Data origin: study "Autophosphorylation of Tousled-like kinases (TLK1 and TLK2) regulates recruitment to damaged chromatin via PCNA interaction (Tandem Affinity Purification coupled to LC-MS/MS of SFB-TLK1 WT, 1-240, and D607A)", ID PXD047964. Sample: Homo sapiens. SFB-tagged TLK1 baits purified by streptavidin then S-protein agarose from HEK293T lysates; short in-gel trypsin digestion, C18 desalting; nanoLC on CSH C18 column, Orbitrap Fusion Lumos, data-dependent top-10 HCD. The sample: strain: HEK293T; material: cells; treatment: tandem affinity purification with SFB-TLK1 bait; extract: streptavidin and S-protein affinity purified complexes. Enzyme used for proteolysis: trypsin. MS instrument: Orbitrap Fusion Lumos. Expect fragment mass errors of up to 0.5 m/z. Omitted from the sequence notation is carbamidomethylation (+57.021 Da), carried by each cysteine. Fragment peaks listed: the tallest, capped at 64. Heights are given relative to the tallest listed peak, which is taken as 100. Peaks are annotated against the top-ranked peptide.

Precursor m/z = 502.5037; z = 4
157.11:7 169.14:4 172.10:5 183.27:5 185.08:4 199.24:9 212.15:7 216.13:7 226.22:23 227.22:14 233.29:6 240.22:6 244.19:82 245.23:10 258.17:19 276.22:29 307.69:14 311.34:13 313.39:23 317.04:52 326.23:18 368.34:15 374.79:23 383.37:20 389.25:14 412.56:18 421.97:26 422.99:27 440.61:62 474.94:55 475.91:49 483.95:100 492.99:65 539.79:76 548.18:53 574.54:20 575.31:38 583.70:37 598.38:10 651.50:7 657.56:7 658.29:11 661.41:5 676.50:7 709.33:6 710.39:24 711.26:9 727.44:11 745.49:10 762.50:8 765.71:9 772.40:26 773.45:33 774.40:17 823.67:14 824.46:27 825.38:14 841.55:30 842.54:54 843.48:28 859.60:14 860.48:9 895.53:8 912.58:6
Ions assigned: 244.19 is y2; 658.29 is y6; 745.49 is y7; 842.54 is y8; 240.22 is b4(2+); 651.50 is b6; 326.23 is b6(2+); 440.61 is b8(2+); 483.95 is b9(2+); 548.18 is b10(2+); 583.70 is b11(2+); 226.22 is y2-18; 824.46 is y8-18; 474.94 is b9-18(2+); 574.54 is b11-18(2+); 421.97 is y8(2+) or b12(3+); 825.38 is y8-18 13C; 843.48 is y8 13C
Best hit: RKPPTANNSQAPSTN(-nh3)SEPK
Reliability: weak, 60%
Next best: nothing close
Measured neutral mass: 2005.986 Da